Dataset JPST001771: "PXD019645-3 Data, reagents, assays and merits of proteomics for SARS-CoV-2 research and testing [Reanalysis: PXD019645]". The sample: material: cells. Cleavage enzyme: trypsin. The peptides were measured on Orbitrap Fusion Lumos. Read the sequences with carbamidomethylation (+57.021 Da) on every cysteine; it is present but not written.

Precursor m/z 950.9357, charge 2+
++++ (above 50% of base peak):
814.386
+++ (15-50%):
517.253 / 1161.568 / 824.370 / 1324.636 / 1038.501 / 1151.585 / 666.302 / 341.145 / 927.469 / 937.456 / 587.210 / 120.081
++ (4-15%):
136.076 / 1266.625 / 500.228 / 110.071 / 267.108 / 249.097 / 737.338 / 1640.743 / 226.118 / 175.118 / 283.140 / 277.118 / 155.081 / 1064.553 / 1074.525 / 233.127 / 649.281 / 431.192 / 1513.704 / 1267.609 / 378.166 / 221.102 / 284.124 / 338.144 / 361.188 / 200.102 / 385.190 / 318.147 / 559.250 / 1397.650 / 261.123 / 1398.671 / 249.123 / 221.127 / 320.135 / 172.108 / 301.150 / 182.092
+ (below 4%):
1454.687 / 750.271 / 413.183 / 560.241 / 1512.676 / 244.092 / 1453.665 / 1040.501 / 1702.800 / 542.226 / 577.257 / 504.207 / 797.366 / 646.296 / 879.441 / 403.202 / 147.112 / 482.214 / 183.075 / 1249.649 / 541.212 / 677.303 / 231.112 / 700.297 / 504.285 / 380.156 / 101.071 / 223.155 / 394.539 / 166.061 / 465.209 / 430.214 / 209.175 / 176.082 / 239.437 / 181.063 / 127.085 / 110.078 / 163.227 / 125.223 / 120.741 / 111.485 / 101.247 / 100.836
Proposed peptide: YPGADMDITLSAPSFCR
How sure: firm
Next best: none found
PTMs: only the fixed ones
Elemental formula: C82H125N21O27S2
Calculated monoisotopic mass: 1899.8495 Da
Share of listed intensity explained: 36%
Backbone bonds with an ion: 13 of 16
Neutral mass: 1899.857 Da
Peak assignments: 120.081 is imm. F, 136.076 is imm. Y, 175.118 is y1, 226.118 is int(PGA), 233.127 is a2, 244.092 is int(GAD), 261.123 is b2, 318.147 is b3, 341.145 is int(PGAD), 482.214 is y3, 504.207 is b5, 587.210 is int(PGADMD), 649.281 is y5-NH3, 666.302 is y5, 737.338 is y6, 750.271 is b7, 824.370 is y7, 937.456 is y8, 1038.501 is y9, 1151.585 is y10, 1266.625 is y11, 1397.650 is y12, 1512.676 is y13, 1640.743 is y15